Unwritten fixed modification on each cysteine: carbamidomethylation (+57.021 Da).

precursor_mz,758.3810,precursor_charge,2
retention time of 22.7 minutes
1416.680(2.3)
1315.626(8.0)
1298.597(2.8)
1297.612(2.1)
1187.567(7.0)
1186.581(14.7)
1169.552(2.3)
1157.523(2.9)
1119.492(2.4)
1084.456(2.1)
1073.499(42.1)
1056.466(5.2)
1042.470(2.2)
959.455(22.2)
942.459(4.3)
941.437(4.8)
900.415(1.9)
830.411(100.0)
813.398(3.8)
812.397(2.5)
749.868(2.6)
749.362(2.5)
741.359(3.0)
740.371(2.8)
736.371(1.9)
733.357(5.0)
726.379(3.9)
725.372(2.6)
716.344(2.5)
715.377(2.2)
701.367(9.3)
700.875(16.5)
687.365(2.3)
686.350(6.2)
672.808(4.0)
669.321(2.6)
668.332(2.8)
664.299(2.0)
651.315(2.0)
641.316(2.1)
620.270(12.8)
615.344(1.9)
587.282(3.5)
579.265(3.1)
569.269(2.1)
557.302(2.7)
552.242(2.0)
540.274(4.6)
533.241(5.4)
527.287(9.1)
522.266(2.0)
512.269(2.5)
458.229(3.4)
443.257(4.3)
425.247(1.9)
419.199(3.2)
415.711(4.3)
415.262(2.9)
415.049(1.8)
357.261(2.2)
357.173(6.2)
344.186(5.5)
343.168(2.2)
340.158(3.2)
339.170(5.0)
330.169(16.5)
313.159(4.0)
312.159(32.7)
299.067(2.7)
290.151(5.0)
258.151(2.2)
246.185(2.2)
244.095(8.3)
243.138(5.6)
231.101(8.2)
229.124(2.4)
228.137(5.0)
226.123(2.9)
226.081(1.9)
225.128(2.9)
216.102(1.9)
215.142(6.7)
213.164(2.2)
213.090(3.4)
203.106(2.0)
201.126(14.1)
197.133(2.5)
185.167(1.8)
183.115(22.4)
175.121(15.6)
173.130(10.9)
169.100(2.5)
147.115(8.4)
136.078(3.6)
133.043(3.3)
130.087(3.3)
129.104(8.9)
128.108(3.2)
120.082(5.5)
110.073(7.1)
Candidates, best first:
1) VTELNEPLSNEDR (very strong, 99%)
Mods: none; Elemental formula: C62H102N18O26; Calculated monoisotopic mass: 1514.7213 Da; Mass error: +17.3 ppm; Explained intensity: 69%; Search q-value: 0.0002; Organism: Homo sapiens; Observed mass: 1514.747 Da; Peptide ends: one end was not made by the enzyme
Peak identities: y1 (175.12), y2 (290.15), y3 (419.20), y4 (533.24), y5 (620.27), y6 (733.36), y7 (830.41), y7++ (415.71), y8 (959.46), y9 (1073.50), y10 (1186.58), y11 (1315.63), y12 (1416.68), b2 (201.13), b3 (330.17), b4 (443.26), b5 (557.30), b6 (686.35), y7-H2O (812.40), y8-H2O (941.44), y9-NH3 (1056.47), y10-NH3 (1169.55), y11-H2O (1297.61), y11-NH3 (1298.60), b2-H2O (183.12), b3-H2O (312.16), b4-H2O (425.25), b5-NH3 (540.27), b6-H2O (668.33), b6-NH3 (669.32), a2 (173.13), a4 (415.26), prec-H2O++ (749.36), prec-NH3++ (749.87), internal TE-CO (203.11), internal TE-H2O (213.09), internal EL-CO (215.14), internal NE-CO (216.10), internal EL-H2O (225.13), internal LN (228.14), internal TE (231.10), internal EL (243.14), internal NE (244.10), internal TEL (344.19), internal TELN (458.23)

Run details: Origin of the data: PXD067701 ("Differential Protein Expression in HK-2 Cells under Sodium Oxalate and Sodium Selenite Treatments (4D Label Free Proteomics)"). Derived from Homo sapiens. Experimental condition: strain: HK-2; material: cells. Enzyme: trypsin. Tandem mass spectra were obtained on Q Exactive by means of HCD fragmentation.